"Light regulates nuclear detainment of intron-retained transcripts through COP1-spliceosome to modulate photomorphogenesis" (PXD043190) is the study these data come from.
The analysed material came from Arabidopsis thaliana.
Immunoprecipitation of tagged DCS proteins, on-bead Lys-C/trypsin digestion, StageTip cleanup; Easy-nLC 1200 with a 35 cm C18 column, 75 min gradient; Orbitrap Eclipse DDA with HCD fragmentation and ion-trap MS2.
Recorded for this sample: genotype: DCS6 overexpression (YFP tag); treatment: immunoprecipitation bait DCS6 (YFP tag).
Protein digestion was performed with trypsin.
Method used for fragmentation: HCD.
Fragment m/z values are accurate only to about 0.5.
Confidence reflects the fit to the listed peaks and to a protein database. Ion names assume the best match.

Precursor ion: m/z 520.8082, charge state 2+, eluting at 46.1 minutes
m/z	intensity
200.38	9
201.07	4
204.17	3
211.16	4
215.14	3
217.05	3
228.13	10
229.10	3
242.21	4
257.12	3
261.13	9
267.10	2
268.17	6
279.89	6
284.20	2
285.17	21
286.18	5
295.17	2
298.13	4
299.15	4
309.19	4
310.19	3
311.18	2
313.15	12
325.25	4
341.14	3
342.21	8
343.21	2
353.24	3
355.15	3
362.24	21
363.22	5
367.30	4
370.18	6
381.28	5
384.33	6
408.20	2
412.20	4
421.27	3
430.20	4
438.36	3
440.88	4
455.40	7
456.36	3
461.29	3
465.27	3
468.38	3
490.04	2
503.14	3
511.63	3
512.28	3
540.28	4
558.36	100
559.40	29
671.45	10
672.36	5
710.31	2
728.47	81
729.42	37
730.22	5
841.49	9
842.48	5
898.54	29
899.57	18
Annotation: 204.17 = y2 +GK, 261.13 = y3 +G, 362.24 = y4 +T, 461.29 = y5 +V, 558.36 = y6 +P, 671.45 = y7 +L, 728.47 = y8 +G, 841.49 = y9 +L, 898.54 = y10 +G, 313.15 = b4, 370.18 = b5 +G, 540.28 = y6-H2O, 295.17 = b4-H2O, 465.27 = b6-H2O, 285.17 = a4, 342.21 = a5, 363.22 = y4 13C, 559.40 = y6 13C, 672.36 = y7 13C, 729.42 = y8 13C, 842.48 = y9 13C, 899.57 = y10 13C
Match: AAGLGLPVTGGK (0.99)
Modifications: none | Calculated mass: 1039.6026 Da | Mass error: -0.7 ppm | Cleavages seen: 9 of 11 | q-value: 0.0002 | Residues whose order the peaks leave open: G11-K12